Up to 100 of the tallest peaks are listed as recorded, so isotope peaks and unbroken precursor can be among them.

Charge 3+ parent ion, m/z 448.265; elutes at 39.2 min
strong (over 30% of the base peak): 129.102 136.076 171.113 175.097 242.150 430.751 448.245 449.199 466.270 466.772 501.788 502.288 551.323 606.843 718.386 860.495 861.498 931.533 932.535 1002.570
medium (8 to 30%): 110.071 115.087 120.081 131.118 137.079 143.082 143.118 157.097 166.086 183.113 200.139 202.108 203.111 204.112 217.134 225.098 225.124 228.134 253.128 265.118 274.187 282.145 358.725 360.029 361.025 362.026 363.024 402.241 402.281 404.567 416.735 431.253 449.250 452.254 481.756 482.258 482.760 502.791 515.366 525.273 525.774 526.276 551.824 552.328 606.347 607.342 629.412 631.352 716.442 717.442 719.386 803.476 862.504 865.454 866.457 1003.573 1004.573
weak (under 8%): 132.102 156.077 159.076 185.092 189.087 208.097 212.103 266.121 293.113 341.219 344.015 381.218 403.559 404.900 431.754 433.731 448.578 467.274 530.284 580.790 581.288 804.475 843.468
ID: IQVAAGSSNLKRV 0.99
Modifications: none | Calculated mass: 1341.7728 Da | Share of listed intensity explained: 51% | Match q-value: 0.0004 | Precursor neutral mass: 1341.773 Da | Order not fixed by the main ion series: I1-Q2, R12-V13
Ion assignments:
274.19 y2
402.28 y3
515.37 y4
629.41 y5
716.44 y6
358.73 y6++
803.48 y7
402.24 y7++
860.50 y8
430.75 y8++
931.53 y9
466.27 y9++
1002.57 y10
501.79 y10++
551.32 y11++
242.15 b2
341.22 b3
843.47 y8-NH3
606.35 y12-H2O++
606.84 y12-NH3++
225.12 b2-NH3
115.09 internal-AA-CO
143.08 internal-AA
143.12 internal-VA-CO
171.11 internal-VA
200.14 internal-QV-CO
228.13 internal-QV
431.25 y8++ isotope
431.75 y8++ 2nd isotope
466.77 y9++ isotope
467.27 y9++ 2nd isotope
502.29 y10++ isotope
502.79 y10++ 2nd isotope
551.82 y11++ isotope
552.33 y11++ 2nd isotope
607.34 y12-NH3++ isotope
717.44 y6 isotope
804.48 y7 isotope
861.50 y8 isotope
862.50 y8 2nd isotope
932.54 y9 isotope
1003.57 y10 isotope
1004.57 y10 2nd isotope

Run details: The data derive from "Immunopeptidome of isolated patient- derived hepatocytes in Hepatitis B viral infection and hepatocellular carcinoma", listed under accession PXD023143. Derived from Homo sapiens. Enzyme field: none; sample not digested. Recorded with HCD fragmentation (instrument: Orbitrap Fusion Lumos).